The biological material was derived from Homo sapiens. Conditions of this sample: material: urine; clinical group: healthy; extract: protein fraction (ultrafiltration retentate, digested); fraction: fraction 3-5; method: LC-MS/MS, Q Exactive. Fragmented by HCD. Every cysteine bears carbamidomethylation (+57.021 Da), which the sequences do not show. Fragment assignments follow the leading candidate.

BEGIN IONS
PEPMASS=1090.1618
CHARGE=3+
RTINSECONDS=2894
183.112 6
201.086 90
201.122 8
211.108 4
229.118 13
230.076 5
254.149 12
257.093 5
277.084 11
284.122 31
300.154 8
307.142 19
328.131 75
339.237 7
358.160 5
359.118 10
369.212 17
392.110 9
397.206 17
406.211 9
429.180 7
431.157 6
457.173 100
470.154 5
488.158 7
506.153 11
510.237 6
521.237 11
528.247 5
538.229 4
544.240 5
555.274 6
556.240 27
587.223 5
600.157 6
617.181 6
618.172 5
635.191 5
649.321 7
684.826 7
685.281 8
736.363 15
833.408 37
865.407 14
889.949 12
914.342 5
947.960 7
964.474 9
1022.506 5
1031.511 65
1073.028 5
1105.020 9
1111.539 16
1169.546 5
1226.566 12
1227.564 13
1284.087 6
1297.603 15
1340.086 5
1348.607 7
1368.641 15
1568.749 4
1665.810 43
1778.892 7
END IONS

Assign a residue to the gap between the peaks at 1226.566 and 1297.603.
The spacing of 71.037 matches alanine (A), whose residue mass is 71.037.

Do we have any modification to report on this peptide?
Yes, it bears oxidation on M10.

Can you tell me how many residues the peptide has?
Residues: 29.

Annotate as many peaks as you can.
ion	m/z
y_2	307.142
y_3	406.211
y_4	521.237
y_6	736.363
y_7	865.407
y_8	964.474
y_9	1111.539
y_10	1226.566
y_11	1297.603
y_12	1368.641
y_12^2+	684.826
y_14	1568.749
y_15	1665.810
y_15^2+	833.408
y_16	1778.892
y_16^2+	889.949
y_19^2+	1031.511
y_20^2+	1105.020
y_21^2+	1169.546
y_23^2+	1284.087
y_24^2+	1348.607
y_19-H2O^2+	1022.506
y_20-CH4SO^2+	1073.028
y_24-NH3^2+	1340.086
int(PAD)	284.122
int(AEV)	300.154
int(EVE)	358.160
int(END)	359.118
int(PSLA)	369.212
int(DEM(ox))	392.110
int(PADL)	397.206
int(M(ox)PAD)	431.157
int(ENDE)	488.158
int(NDEM(ox))	506.153
int(PSLAAD)	555.274
y_10 iso1	1227.564

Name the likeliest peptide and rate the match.
CIAEVENDEM(ox)PADLPSLAADFVESKDVCK (near certain)

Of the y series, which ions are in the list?
y2, y3, y4, y6, y7, y8, y9, y10, y11, y12, y14, y15, y16, y19, y20, y21, y23 and y24.